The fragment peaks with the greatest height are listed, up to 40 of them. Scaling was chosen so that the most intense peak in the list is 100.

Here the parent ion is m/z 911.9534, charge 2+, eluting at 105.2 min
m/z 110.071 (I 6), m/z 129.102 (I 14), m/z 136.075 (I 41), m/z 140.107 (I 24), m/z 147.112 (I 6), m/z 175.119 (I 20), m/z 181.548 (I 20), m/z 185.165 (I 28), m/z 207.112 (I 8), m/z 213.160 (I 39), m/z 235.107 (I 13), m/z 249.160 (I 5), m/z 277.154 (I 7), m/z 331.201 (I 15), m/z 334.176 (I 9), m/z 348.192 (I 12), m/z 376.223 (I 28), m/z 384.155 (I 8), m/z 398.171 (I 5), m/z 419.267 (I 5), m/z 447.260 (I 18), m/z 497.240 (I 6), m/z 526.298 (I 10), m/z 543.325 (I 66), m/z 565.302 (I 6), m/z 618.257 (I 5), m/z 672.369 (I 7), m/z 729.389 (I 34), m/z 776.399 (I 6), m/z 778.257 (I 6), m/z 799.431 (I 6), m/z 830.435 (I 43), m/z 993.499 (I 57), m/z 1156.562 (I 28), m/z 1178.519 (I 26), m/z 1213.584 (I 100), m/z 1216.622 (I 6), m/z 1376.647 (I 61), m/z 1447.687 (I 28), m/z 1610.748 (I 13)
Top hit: VLYAYGYYTGEPSK[Propionyl]R
Conf.: probable, 90%
Close rivals: none
PTMs: propionylation on K14 | Backbone bonds with an ion: 11 of 14 | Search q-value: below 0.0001 | Measured neutral mass: 1821.892 Da
Fragment ions:
m/z 110.071 (I 6) unknown, m/z 129.102 (I 14) unknown, m/z 136.075 (I 41) imm(Y), m/z 140.107 (I 24) unknown, m/z 147.112 (I 6) unknown, m/z 175.119 (I 20) y1, m/z 181.548 (I 20) unknown, m/z 185.165 (I 28) a2, m/z 207.112 (I 8) int. YA-CO, m/z 213.160 (I 39) b2, m/z 235.107 (I 13) int. YA, m/z 249.160 (I 5) int. LY-CO, m/z 277.154 (I 7) int. LY, m/z 331.201 (I 15) unknown, m/z 334.176 (I 9) unknown, m/z 348.192 (I 12) int. LYA, m/z 376.223 (I 28) b3, m/z 384.155 (I 8) int. YGY, m/z 398.171 (I 5) int. YAY, m/z 419.267 (I 5) a4, m/z 447.260 (I 18) b4, m/z 497.240 (I 6) unknown, m/z 526.298 (I 10) y4-NH3, m/z 543.325 (I 66) y4, m/z 565.302 (I 6) unknown, m/z 618.257 (I 5) unknown, m/z 672.369 (I 7) y5, m/z 729.389 (I 34) y6, m/z 776.399 (I 6) unknown, m/z 778.257 (I 6) unknown, m/z 799.431 (I 6) unknown, m/z 830.435 (I 43) y7, m/z 993.499 (I 57) y8, m/z 1156.562 (I 28) y9, m/z 1178.519 (I 26) unknown, m/z 1213.584 (I 100) y10, m/z 1216.622 (I 6) unknown, m/z 1376.647 (I 61) y11, m/z 1447.687 (I 28) y12, m/z 1610.748 (I 13) y13

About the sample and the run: The study's record names Escherichia coli and Homo sapiens. The proteins had been digested by trypsin. The instrument was Orbitrap Eclipse, and the fragmentation method was HCD.